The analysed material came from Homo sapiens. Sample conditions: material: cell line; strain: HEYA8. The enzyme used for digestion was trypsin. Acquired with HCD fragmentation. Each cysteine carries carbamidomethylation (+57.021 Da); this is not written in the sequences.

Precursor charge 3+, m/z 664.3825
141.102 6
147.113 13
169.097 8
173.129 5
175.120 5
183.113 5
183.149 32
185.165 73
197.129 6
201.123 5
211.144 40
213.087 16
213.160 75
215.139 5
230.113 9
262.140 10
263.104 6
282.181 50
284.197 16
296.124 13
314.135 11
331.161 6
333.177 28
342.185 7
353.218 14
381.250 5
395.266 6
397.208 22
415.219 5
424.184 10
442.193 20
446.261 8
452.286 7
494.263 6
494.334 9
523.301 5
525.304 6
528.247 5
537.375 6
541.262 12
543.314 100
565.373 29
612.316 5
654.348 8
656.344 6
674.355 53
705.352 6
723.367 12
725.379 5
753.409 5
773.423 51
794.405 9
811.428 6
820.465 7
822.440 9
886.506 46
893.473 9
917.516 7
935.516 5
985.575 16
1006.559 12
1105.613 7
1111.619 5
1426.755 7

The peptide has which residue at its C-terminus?
Lysine, symbol K.

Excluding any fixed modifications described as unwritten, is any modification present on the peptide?
No, none.

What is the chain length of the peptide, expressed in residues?
The peptide is 19 residues long.

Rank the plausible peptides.
LVAPLAPDTQVLVMPLADK
Confidence: 99%

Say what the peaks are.
internal AP-CO at 141.10 | y1 at 147.11 | internal AP at 169.10 | internal PL-CO at 183.15 | a2 at 185.17 | internal PL at 211.14 | internal PD at 213.09 | b2 at 213.16 | internal TQ at 230.11 | y2 at 262.14 | internal APL at 282.18 | b3 at 284.20 | internal PDT-H2O at 296.12 | internal PDT at 314.14 | y3 at 333.18 | internal MPL at 342.19 | internal APLA at 353.22 | b4 at 381.25 | internal LAPD at 397.21 | internal PDTQ at 442.19 | y4 at 446.26 | internal PLAPD at 494.26 | b5 at 494.33 | y5-H2O at 525.30 | a6 at 537.38 | internal PDTQV at 541.26 | y5 at 543.31 | b6 at 565.37 | internal PDTQVL at 654.35 | y6-H2O at 656.34 | y6 at 674.36 | y7 at 773.42 | y8 at 886.51 | y9 at 985.58 | b10 at 1006.56 | y13 at 1426.76

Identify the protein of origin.
cGMP-dependent 3',5'-cyclic phosphodiesterase (PDE2A, O00408), residues 135 to 153.

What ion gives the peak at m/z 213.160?
m/z 213.160, ion b2, the first 2 residues (LV), charge 1+.

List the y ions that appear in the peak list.
y1, y2, y3, y4, y5, y6, y7, y8, y9 and y13.